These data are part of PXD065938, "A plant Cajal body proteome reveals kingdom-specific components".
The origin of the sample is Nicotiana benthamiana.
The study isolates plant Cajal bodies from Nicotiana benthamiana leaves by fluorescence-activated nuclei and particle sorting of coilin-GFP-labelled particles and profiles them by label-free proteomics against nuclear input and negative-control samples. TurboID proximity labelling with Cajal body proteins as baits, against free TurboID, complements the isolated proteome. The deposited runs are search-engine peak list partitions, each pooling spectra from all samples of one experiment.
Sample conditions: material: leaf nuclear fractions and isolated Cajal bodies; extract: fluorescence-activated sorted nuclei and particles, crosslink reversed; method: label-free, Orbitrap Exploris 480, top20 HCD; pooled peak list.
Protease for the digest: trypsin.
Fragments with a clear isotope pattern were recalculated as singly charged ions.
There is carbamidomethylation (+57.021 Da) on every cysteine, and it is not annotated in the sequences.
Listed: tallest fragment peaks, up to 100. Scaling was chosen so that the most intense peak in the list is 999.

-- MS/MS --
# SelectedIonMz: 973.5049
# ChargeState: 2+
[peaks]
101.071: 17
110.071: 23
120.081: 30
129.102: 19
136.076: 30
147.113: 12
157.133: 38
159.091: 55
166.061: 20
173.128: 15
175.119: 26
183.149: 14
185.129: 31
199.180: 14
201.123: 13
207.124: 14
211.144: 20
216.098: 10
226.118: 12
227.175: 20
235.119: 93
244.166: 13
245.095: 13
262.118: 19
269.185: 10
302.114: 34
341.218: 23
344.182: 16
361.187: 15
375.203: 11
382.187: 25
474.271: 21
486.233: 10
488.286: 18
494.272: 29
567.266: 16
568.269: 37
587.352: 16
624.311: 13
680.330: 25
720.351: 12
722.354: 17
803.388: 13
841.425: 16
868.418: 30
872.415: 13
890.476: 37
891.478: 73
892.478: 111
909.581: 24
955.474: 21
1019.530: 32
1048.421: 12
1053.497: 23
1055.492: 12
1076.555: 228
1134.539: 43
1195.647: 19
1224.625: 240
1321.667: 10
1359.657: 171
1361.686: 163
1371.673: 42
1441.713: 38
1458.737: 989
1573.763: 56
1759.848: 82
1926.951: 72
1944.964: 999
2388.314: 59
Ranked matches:
1) IIFNVPGAPFSPTDANASK | 90%
Molecular formula: C89H136N22O27; Calculated monoisotopic mass: 1944.9945 Da; Mass error: +0.4 ppm; Intensity explained: 10%; Bond coverage: 6 of 18; Neutral mass: 1944.995 Da
Labelled peaks:
ion	m/z
y14	1359.66
y11	1134.54
imm(F)	120.08
y14^2	680.33
internal IFNV	474.27
b2	227.18
y1-18	129.10
b4	488.29
b5	587.35
internal FNV	361.19
a2	199.18
y9-18	872.42
y8	803.39
internal PGA	226.12
y1	147.11
internal IFN	375.20